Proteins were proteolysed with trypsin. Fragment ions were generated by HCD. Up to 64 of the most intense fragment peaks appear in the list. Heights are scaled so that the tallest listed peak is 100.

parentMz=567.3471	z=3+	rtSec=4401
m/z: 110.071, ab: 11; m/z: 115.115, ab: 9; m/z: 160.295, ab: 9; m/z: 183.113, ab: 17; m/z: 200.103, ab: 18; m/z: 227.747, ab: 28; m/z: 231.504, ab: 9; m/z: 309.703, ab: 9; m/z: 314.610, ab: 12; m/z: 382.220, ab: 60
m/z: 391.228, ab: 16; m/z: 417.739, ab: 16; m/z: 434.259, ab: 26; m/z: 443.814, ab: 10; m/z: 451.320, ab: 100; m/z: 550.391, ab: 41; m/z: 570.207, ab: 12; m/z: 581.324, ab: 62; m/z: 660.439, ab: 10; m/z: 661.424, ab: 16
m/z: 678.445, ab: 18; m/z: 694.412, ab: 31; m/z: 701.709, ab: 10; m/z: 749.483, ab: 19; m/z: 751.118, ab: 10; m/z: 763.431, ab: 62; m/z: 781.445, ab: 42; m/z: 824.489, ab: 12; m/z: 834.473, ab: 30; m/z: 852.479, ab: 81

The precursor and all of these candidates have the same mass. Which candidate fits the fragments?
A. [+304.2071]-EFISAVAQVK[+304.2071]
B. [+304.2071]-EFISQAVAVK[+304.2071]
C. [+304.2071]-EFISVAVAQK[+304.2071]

Choice A, [+304.2071]-EFISAVAQVK[+304.2071]. Count of matched b and y ions: 9 for A, 6 for B and 6 for C.

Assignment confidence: confident, 99%
Labelled peaks: 200.103: internal AQ, 434.259: b1, 451.320: y1, 550.391: y2, 581.324: b2, 660.439: y3-H2O, 661.424: y3-NH3, 678.445: y3, 694.412: b3, 749.483: y4, 763.431: b4-H2O, 781.445: b4, 824.489: a5, 834.473: b5-H2O, 852.479: b5